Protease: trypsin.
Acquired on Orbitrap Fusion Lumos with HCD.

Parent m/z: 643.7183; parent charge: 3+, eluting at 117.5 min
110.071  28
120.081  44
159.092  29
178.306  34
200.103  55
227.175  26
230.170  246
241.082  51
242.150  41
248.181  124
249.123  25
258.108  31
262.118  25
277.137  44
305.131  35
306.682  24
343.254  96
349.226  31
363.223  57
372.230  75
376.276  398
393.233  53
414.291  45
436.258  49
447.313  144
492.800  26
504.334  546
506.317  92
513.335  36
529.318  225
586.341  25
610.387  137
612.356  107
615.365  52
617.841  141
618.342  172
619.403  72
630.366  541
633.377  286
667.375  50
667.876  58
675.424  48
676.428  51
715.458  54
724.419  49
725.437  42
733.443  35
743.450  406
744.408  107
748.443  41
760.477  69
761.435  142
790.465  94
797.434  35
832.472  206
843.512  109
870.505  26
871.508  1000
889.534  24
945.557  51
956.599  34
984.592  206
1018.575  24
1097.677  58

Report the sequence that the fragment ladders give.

The uncharged mass of the precursor at m/z 643.7183 (3+) is 1928.133 Da.

The y-ion series, read from the C-terminus, with a start of 19.018 (water plus a proton):
y1 376.276: +357.258 = K(+229.16)
y2 447.313: +71.037 = A
y3 504.334: +57.021 = G
y4 633.377: +129.043 = E
y5 761.435: +128.058 = Q
y6 832.472: +71.037 = A
y7 945.557: +113.085 = L/I
What is left from the last y ion to MH+: 983.58 = a gap that this step does not resolve

From a start of one proton (1.007), the b ions read from the N-terminal end:
b1 343.254: +342.247 = L/I with the terminal +229.16
b2 414.291: +71.037 = A
b3 529.318: +115.027 = D
b4 630.366: +101.048 = T
b5 743.450: +113.084 = L/I
b6 871.508: +128.058 = Q
b7 984.592: +113.084 = L/I
b8 1097.677: +113.085 = L/I

Match: (+229.16)-LADTLQILAQEGAK(+229.16), calculated mass 1928.135 Da. The ladders do not distinguish L from I.

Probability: 99%
Assigned peaks:
y1	376.276
y2	447.313
y3	504.334
y4	633.377
y5	761.435
y6	832.472
y7	945.557
b1	343.254
b2	414.291
b3	529.318
b4	630.366
b5	743.450
b6	871.508
b7	984.592
b8	1097.677
y4-18	615.365
y5-17	744.408
b4-18	612.356
b5-18	725.437
a5	715.458
a6	843.512
a7	956.599
internal AQ	200.103
internal IL	227.175
internal LQ	242.150
internal QE	258.108
tag ion	230.170